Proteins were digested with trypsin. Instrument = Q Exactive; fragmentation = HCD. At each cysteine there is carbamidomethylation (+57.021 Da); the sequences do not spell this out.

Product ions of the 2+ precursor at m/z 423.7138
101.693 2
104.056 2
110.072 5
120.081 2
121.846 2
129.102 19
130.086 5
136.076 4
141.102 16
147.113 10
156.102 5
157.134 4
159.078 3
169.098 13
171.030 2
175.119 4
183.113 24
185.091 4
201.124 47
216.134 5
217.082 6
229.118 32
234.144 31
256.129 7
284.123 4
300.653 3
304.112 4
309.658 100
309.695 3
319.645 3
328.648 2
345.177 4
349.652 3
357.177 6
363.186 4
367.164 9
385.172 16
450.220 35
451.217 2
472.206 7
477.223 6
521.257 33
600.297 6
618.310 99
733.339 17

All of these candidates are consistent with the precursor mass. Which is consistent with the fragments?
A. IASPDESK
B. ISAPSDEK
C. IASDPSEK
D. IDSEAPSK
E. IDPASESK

Choice E, IDPASESK. b and y ions matched: 4 for A, 3 for B, 3 for C, 6 for D and 9 for E.

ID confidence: very high
Peak assignments: {"129.102": "y_1-H2O+", "130.086": "y_1-NH3+", "141.102": "int. PA-CO", "147.113": "y_1+", "159.078": "int. AS", "169.098": "int. PA", "201.124": "a_2+", "216.134": "y_2-H2O+", "217.082": "int. SE", "229.118": "b_2+", "234.144": "y_2+", "256.129": "int. PAS", "284.123": "int. DPA", "300.653": "y_6-H2O++", "304.112": "int. SES", "309.658": "y_6++", "345.177": "y_3-H2O+", "363.186": "y_3+", "385.172": "int. PASE", "450.220": "y_4+", "472.206": "int. PASES", "521.257": "y_5+", "600.297": "y_6-H2O+", "618.310": "y_6+", "733.339": "y_7+"}